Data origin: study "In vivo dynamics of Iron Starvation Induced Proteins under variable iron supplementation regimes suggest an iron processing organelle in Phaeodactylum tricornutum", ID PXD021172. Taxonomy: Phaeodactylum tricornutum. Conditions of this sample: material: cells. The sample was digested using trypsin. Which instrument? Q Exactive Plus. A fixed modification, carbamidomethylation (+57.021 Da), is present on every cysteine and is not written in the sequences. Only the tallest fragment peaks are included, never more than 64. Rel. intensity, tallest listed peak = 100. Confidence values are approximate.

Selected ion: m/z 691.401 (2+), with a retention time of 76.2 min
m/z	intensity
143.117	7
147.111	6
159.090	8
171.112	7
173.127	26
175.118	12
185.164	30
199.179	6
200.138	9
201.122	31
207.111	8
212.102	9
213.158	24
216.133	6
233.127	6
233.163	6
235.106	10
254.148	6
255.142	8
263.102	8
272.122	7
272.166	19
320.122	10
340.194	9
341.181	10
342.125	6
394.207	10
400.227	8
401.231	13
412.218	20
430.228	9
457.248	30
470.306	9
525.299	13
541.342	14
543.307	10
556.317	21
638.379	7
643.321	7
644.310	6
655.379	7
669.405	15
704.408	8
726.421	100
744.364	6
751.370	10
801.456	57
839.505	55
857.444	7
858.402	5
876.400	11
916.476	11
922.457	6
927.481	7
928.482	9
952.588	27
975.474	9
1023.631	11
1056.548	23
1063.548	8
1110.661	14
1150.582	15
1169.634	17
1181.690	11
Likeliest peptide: VIIGGGMVFTFLK - 90%
Elemental formula: C67H108N14O15S
Matched intensity: 12%
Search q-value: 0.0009
Organism: Phaeodactylum tricornutum
Neutral mass: 1380.787 Da
Fragment ions: 185.164 is a2; 213.158 is b2; 1056.548 is y10; 1169.634 is y11; 655.379 is y5; 147.111 is y1